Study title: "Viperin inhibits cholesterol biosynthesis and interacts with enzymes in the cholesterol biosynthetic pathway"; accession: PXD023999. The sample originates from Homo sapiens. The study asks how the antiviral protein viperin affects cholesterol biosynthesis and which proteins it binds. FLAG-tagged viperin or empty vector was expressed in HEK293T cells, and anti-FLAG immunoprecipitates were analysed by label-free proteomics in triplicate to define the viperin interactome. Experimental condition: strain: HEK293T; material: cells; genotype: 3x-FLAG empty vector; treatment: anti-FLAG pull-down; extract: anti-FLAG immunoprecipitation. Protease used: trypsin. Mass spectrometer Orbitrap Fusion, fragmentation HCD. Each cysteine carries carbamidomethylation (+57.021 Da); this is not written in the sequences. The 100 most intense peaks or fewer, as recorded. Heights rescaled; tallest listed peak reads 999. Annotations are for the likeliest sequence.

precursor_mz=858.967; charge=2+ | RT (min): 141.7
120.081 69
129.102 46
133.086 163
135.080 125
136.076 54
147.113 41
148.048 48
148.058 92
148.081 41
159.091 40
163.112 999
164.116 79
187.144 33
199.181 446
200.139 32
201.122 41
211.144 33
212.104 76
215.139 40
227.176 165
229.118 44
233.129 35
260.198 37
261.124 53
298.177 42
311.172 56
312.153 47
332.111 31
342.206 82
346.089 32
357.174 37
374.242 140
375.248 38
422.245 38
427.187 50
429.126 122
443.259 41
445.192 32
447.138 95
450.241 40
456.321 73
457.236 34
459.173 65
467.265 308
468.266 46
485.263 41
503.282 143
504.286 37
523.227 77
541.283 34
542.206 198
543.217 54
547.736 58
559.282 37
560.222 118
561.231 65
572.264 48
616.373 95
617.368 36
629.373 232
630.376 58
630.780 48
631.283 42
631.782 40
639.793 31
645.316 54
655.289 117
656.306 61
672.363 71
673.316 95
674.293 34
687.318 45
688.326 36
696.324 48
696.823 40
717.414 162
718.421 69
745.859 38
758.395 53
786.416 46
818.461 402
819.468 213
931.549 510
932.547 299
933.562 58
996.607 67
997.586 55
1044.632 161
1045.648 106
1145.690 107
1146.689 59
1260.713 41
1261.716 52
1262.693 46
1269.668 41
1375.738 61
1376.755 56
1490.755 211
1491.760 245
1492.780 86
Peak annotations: {"129.102": "y1-H2O+", "147.113": "y1+", "199.181": "a2+", "227.176": "b2+", "260.198": "y2+", "332.111": "int DDT", "342.206": "b3+", "346.089": "int DDD", "374.242": "y3+", "375.248": "y3+ isotope", "445.192": "int DDTI", "447.138": "int DDDT", "457.236": "b4+", "459.173": "int LDDD", "485.263": "y4-H2O+", "503.282": "y4+", "504.286": "y4+ isotope", "572.264": "b5+", "616.373": "y5+", "645.316": "a6+", "655.289": "b6-H2O+", "673.316": "b6+", "717.414": "y6+", "718.421": "y6+ isotope", "818.461": "y7+", "819.468": "y7+ isotope", "931.549": "y8+", "932.547": "y8+ isotope", "1044.632": "y9+", "1145.690": "y10+", "1146.689": "y10+ isotope", "1260.713": "y11+", "1261.716": "y11+ isotope", "1375.738": "y12+", "1490.755": "y13+", "1491.760": "y13+ isotope"}
What it could be:
1) ILDDDTIITTLENLK	very strong
Mods: none
Chemical formula: C75H129N17O28
Calculated monoisotopic mass: 1715.9193 Da
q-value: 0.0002
From protein: Cytoplasmic dynein 1 heavy chain 1 (DYNC1H1, Q14204)
Location: 3760-3774
Protein's organism: Homo sapiens
Observed mass: 1715.919 Da
Residues the ladder does not order: none